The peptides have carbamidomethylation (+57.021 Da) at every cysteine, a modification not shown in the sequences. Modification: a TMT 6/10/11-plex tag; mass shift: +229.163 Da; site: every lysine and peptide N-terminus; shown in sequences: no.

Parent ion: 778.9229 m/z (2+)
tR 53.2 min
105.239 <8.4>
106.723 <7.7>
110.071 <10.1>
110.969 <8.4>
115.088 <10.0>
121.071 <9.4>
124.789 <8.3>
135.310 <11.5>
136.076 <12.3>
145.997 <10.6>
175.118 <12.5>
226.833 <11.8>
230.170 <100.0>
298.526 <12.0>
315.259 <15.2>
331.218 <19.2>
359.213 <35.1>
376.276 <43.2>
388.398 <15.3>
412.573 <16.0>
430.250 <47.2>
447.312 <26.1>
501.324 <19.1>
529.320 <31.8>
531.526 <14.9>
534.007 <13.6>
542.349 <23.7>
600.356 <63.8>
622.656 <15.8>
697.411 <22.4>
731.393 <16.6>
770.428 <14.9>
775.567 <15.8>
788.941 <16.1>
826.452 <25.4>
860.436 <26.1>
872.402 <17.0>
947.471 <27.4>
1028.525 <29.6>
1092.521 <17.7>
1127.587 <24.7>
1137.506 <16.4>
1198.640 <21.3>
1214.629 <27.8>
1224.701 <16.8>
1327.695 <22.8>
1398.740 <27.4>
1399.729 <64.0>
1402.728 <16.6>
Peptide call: EAVAMESYAK
Certainty: 99%
Mods: only the fixed ones; Elemental formula: C63[13C]8H115N13[15N]2O21S; Backbone bonds with an ion: 9 of 9; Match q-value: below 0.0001; Precursor neutral mass: 1555.831 Da; Residues the ladder does not order: none
Assigned peaks: 230.170: whole tag; 600.356: b4; 430.250: b2; 376.276: y1; 359.213: b1; 529.320: b3; 1028.525: y7; 947.471: b7; 860.436: b6; 447.312: y2; 826.452: y5; 1127.587: y8; 697.411: y4; 1198.640: y9; 331.218: a1; 501.324: a3; 1092.521: b8-18; 731.393: b5; 136.076: imm(Y)

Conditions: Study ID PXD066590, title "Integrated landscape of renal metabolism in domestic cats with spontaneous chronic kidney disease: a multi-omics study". The sample is from Felis catus. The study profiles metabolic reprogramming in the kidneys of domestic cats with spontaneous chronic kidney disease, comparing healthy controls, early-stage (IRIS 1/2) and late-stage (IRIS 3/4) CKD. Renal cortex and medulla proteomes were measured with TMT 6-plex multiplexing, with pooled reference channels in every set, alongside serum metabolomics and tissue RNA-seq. Recorded for this sample: material: kidney medulla. enzyme=trypsin. MS/MS acquired on Orbitrap Fusion Lumos.